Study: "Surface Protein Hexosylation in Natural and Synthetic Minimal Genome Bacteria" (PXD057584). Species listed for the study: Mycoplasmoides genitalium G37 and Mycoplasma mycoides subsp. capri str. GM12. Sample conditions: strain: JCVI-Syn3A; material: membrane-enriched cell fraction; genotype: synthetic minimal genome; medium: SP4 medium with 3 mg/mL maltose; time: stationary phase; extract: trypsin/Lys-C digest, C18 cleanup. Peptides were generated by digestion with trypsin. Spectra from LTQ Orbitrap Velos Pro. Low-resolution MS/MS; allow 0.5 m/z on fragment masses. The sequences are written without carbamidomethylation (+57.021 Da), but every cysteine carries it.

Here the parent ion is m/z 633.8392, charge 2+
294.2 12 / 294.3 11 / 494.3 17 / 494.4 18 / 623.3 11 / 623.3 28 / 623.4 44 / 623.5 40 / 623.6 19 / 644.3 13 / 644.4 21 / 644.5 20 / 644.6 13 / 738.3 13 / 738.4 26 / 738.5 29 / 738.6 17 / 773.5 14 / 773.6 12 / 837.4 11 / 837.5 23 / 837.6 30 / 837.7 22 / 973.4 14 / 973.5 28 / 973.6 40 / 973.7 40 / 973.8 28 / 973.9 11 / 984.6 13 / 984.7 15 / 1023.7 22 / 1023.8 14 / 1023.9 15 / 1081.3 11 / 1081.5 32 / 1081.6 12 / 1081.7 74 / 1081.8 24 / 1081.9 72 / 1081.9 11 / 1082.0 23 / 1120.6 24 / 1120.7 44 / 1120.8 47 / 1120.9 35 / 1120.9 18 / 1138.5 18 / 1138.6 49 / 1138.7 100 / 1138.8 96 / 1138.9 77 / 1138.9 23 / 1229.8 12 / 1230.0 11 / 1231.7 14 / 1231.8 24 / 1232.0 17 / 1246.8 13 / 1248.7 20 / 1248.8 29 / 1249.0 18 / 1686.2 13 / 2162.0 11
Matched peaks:
294.2 y_2
494.4 y_4
623.4 y_5
644.4 b_6
738.5 y_6
773.5 b_7
837.6 y_7
973.6 b_9
984.7 y_8
1081.7 y_9
1120.8 b_10
1138.7 y_10
Sequence: KGPFVDESLFK (very likely)
PTMs: none | Elemental formula: C60H91N13O17 | Calculated monoisotopic mass: 1265.6656 Da | Neutral mass: 1265.664 Da | Residues the ladder does not order: S8-L9